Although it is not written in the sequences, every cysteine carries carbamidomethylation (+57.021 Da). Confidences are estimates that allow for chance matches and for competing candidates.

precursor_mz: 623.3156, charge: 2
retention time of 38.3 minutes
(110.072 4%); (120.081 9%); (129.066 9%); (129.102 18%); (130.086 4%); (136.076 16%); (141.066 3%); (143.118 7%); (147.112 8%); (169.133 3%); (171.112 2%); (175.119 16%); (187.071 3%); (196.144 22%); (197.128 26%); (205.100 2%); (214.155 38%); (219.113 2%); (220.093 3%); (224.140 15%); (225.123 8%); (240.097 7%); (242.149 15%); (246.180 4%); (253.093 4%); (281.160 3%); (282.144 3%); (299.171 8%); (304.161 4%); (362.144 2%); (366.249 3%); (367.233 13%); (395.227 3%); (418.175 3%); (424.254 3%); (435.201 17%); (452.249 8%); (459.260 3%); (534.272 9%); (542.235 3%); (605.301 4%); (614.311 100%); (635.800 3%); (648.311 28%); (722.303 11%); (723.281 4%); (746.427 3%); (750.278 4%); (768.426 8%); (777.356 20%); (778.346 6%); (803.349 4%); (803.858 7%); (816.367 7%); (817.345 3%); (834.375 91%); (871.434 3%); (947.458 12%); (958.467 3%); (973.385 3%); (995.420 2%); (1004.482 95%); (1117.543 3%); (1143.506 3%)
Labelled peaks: int LG-28 (143.118), int LG (171.112), y(1) (175.119), int GE (187.071), a(2) (214.155), b(2)-18 (224.140), b(2)-17 (225.123), b(2) (242.149), b(3)-18 (281.160), b(3)-17 (282.144), b(3) (299.171), y(2) (304.161), b(4)-17 (395.227), y(3)-17 (418.175), y(3) (435.201), b(5)-17 (452.249), y(4) (534.272), precursor-18^2 (614.311), y(5) (648.311), y(6) (777.356), y(7)-18 (816.367), y(7)-17 (817.345), y(7) (834.375), y(8) (947.458), y(9) (1004.482)
Possible sequences:
1. QLGLGENVMER | 99%
Chemical formula: C51H88N16O18S
Monoisotopic mass: 1244.6183 Da
Share of listed intensity explained: 68%
Protein match: Regulator of chromosome condensation (RCC1, P18754)
Position in protein: 47-57
Species: Homo sapiens
Measured neutral mass: 1244.617 Da

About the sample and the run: Sample species: Homo sapiens. Ions fragmented via HCD.